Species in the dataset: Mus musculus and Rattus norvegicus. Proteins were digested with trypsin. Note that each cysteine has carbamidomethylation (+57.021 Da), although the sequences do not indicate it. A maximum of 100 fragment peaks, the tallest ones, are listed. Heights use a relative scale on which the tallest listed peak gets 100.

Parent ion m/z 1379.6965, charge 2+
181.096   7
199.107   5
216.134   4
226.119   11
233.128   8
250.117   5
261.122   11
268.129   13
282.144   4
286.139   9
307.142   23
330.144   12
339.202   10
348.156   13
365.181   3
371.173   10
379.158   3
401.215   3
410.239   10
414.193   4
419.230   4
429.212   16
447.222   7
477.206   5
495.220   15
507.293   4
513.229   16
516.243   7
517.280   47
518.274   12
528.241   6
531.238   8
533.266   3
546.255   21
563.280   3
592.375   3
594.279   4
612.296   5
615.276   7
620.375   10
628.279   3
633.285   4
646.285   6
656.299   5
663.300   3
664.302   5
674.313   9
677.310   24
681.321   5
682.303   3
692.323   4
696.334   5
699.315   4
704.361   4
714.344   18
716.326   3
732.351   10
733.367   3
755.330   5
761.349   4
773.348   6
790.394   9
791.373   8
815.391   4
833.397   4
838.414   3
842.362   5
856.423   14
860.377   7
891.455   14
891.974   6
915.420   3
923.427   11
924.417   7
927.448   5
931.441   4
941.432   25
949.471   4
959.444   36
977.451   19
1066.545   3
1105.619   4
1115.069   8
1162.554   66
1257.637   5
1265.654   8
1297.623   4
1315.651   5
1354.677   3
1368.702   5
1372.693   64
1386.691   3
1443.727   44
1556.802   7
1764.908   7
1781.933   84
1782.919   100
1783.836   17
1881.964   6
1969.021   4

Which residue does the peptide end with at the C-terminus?
Lysine (K).

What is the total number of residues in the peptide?
The peptide is 26 residues long.

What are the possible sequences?
GSTPTSPYSVPQIAPLPSSTLCPICK (confident, 99%)

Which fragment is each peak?
int(TP-H2O) (181.096), int(TP) (199.107), int(PQ) (226.119), int(PY-CO) (233.128), int(PY) (261.122), int(STP-H2O) (268.129), int(STP) (286.139), y2+ (307.142), int(SPY-H2O) (330.144), int(PQI) (339.202), int(SPY) (348.156), int(LCP) (371.173), int(PQIA) (410.239), int(PYSV) (447.222), int(PQIAP) (507.293), b6-H2O+ (513.229), y4+ (517.280), y4+ 13C (518.274), b6+ (531.238), int(PTSPY) (546.255), int(PQIAPL) (620.375), b7+ (628.279), int(PTSPYS) (633.285), int(PSSTLC) (646.285), y5+ (677.310), b8-H2O+ (773.348), y6+ (790.394), b8+ (791.373), b9-H2O+ (860.377), y7+ (891.455), a10+ (949.471), b10-H2O+ (959.444), b10+ (977.451), y10+ (1162.554), y11-H2O+ (1257.637), b13-H2O+ (1297.623), b13+ (1315.651), y12-H2O+ (1354.677), b14-H2O+ (1368.702), y12+ (1372.693), b14+ (1386.691), y13+ (1443.727), y14+ (1556.802), y16-NH3+ (1764.908), y16+ (1781.933), y16+ 13C (1782.919), b20+ (1969.021)

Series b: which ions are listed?
b6, b7, b8, b10, b13, b14 and b20.

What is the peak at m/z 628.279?
The identity of the m/z 628.279 peak is b7+: the first 7 residues (GSTPTSP), charge 1+.

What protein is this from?
Protein bassoon (Bsn, O88737, Mus musculus), residues 146 to 171 (shared; other genes: 1).

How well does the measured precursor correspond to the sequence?
Calculated m/z 1379.6931 implies an error of +2.4 ppm.